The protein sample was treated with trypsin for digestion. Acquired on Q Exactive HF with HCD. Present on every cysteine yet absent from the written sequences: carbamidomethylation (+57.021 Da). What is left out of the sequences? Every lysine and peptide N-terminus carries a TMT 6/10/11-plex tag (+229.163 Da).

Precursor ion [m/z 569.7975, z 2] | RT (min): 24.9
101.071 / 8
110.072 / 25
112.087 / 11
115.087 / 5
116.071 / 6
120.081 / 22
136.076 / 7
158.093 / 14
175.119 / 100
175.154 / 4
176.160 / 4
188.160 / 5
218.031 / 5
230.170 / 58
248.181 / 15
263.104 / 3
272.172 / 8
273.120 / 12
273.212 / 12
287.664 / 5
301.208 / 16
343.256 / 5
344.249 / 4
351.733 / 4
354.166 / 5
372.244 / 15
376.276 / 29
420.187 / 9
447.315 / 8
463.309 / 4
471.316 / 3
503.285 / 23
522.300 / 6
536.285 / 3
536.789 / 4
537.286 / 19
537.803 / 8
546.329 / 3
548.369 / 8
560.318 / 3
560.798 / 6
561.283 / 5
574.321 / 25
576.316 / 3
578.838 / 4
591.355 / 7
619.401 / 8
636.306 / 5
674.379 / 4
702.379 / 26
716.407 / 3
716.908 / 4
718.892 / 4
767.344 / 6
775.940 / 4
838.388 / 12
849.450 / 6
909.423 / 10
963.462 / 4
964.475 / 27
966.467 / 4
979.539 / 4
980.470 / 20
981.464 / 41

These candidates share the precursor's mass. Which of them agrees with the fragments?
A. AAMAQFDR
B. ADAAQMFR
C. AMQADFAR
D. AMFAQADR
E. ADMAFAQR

AAMAQFDR, choice A. Matches among the b and y ions: 11 for A, 4 for B, 4 for C, 5 for D and 4 for E.

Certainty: 99%
What each peak is: 101.071 -> Q immonium | 112.087 -> R-17 immonium | 120.081 -> F immonium | 158.093 -> y1-17 | 175.119 -> y1 | 230.170 -> intact tag | 263.104 -> internal FD | 273.120 -> y2-17 | 273.212 -> a1 | 301.208 -> b1 | 344.249 -> a2 | 372.244 -> b2 | 420.187 -> y3-17 | 503.285 -> b3 | 546.329 -> a4 | 560.798 -> parent-18^2+ | 561.283 -> parent-17^2+ | 574.321 -> b4 | 636.306 -> y5 | 702.379 -> b5 | 767.344 -> y6 | 838.388 -> y7 | 849.450 -> b6 | 964.475 -> b7